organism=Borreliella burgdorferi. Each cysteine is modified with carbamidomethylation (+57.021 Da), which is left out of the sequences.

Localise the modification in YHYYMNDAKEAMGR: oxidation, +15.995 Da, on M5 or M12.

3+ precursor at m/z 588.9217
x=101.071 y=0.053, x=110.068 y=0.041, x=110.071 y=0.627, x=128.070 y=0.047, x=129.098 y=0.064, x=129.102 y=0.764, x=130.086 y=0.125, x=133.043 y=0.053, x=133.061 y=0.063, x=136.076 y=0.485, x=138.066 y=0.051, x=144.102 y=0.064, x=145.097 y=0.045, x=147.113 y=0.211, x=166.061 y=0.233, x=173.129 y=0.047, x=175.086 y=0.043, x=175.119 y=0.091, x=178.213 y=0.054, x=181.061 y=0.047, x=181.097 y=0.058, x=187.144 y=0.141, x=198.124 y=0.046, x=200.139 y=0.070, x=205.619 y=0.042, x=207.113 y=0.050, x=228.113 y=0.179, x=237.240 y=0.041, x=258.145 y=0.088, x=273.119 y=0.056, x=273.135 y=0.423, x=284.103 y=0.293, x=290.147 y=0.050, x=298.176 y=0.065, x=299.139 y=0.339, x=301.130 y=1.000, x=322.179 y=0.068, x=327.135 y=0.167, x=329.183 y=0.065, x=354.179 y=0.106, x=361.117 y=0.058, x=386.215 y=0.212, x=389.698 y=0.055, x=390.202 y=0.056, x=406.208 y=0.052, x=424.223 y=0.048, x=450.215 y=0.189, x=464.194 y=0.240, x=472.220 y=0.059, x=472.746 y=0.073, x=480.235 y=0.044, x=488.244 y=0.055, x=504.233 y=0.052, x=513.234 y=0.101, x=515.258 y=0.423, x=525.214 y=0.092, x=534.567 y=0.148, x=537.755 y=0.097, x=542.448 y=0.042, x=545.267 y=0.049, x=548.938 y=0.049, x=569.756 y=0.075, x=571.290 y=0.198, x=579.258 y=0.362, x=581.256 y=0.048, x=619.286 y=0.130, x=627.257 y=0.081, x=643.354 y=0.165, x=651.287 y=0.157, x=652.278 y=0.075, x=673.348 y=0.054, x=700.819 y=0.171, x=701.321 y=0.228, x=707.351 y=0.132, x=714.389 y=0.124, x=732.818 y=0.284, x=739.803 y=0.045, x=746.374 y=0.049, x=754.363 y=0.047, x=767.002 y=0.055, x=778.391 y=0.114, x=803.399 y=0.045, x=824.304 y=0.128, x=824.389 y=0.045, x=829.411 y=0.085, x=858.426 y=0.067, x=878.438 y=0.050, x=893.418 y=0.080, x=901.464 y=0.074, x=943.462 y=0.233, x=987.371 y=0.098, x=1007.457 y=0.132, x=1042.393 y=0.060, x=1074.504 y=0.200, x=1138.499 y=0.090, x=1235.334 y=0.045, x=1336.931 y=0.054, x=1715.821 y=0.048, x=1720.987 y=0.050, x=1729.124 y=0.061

The modification sits at M12, so the peptide is YHYYMNDAKEAM[Oxidation]GR. M12 fits y4 at 450.215, y5 at 579.258 and y9 at 1007.457; the alternative, M5, fails to.

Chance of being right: 0.99
Ions assigned: 110.071 [imm(H)], 136.076 [imm(Y)], 175.119 [y1], 273.135 [a2], 301.130 [b2], 322.179 [y6-CH4SO++], 329.183 [internal-AKE], 354.179 [y6++], 361.117 [internal-MND], 386.215 [y4-CH4SO], 389.698 [y7++], 450.215 [y4], 464.194 [b3], 504.233 [y9++], 515.258 [y5-CH4SO], 534.567 [y13+++], 537.755 [y10-CH4SO++], 569.756 [y10++], 579.258 [y5], 619.286 [y11-CH4SO++], 627.257 [b4], 643.354 [y6-CH4SO], 651.287 [y11++], 700.819 [y12-CH4SO++], 701.321 [y12-CH4SO++ isotope], 707.351 [y6], 714.389 [y7-CH4SO], 732.818 [y12++], 778.391 [y7], 829.411 [y8-CH4SO], 893.418 [y8], 943.462 [y9-CH4SO], 987.371 [b7], 1007.457 [y9], 1074.504 [y10-CH4SO], 1138.499 [y10]